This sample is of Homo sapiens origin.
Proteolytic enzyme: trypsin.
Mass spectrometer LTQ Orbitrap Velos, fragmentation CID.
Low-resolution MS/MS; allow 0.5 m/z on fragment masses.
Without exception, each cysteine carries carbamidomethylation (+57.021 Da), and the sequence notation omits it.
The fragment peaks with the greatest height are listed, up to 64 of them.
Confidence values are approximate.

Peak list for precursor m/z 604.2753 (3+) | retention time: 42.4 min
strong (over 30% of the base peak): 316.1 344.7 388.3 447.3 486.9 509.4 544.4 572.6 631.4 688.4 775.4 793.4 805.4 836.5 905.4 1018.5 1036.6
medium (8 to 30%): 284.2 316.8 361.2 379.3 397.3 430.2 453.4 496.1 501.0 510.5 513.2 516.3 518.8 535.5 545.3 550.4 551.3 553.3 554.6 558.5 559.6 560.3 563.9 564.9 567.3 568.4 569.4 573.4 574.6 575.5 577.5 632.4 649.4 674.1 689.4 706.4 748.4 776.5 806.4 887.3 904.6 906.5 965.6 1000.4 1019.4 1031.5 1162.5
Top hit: unknown